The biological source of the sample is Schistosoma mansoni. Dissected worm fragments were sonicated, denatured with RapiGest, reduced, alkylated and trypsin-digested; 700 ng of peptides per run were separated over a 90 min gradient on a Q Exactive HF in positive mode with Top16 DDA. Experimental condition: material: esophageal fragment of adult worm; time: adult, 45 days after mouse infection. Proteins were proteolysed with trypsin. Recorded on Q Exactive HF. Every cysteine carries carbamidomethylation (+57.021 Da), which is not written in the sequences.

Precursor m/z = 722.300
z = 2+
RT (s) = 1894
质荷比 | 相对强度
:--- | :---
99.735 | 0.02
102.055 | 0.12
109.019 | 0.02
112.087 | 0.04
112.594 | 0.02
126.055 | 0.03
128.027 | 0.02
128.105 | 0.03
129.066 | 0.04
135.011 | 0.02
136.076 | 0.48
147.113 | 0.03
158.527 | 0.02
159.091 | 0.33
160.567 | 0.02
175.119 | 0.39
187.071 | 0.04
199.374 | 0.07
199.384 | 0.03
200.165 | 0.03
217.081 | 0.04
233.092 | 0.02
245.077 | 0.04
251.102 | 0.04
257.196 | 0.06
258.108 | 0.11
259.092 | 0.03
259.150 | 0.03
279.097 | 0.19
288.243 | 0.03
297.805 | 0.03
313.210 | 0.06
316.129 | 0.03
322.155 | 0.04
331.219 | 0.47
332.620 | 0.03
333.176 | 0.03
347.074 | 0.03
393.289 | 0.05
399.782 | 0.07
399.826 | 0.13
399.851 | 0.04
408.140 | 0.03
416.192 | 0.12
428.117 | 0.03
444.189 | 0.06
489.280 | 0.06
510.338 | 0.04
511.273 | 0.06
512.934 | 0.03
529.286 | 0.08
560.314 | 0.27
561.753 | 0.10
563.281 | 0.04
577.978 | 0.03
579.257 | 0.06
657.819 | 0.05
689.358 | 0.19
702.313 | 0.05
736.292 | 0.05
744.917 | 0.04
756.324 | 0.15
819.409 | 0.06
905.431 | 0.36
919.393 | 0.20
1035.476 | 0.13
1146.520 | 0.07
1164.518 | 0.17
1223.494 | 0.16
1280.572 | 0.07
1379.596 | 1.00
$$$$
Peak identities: y1 = 175.119; y2 = 331.219; b2 = 129.066; b3 = 258.108; b4 = 444.189; b6 = 736.292; y2-18 = 313.210; y4-64 = 529.286; a4 = 416.192; immonium E = 102.055; immonium R-17 = 112.087; immonium Y = 136.076; immonium W = 159.091
Proposed peptides: {"AGEWYEDM[Oxidation]DRR": "99%"}
Modified residues: oxidation on M8 | Elemental formula: C60H86N18O22S | Theoretical neutral mass: 1442.5885 Da | Explained intensity: 33% | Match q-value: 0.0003 | Protein match: Pyruvate kinase (A0A3Q0KH21) | Residues: 491-501 | Neutral mass: 1442.585 Da
Probable co-eluting peptide: YDEESEEASNLR [z=2] - b2 = 279.097; b3 = 408.140; y4 = 489.280; y5 = 560.314; y6 = 689.358; y8 = 905.431